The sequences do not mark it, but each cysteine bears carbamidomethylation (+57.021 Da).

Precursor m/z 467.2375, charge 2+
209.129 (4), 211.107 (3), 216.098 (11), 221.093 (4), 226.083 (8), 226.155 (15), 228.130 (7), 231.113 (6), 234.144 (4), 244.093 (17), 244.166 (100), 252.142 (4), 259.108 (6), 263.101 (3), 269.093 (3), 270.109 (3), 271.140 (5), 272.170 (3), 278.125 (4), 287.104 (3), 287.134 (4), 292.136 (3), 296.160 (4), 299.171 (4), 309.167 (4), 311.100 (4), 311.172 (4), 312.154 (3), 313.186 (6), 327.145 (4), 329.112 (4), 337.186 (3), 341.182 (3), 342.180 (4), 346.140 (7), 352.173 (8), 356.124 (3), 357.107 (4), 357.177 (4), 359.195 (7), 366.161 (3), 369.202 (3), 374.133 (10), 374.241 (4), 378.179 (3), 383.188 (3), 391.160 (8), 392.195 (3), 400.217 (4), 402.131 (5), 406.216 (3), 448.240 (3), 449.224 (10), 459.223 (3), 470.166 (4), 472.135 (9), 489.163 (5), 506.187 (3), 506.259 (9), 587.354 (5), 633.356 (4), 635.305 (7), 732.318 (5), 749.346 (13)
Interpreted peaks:
- 244.166: y2 +PK
- 359.195: y3 +D
- 506.259: y4 +F
- 635.305: y5 +E
- 749.346: y6 +N
- 299.171: b3 +ALN
- 226.155: y2-H2O
- 341.182: y3-H2O
- 732.318: y6-NH3
- 357.177: int(LNE)
- 391.160: int(NEF)
- 506.187: int(NEFD)
Proposed peptide: ALNEFDPK (very strong)
Mods: none; Calculated mass: 932.4603 Da; Intensity explained: 42%; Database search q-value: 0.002; Neutral mass: 932.460 Da; Cleavage: one end was not made by the enzyme; Residues whose order the peaks leave open: A1-L2, P7-K8

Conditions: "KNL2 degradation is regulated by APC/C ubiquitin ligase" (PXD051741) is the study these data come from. Sample origin: Arabidopsis thaliana. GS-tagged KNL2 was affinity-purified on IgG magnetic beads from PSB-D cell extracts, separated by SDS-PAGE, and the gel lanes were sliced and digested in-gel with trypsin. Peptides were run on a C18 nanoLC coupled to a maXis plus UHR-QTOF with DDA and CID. Recorded for this sample: extract: IgG bead affinity purification, in-gel tryptic digest. Protein digestion was performed with trypsin. Analysis was carried out on maXis.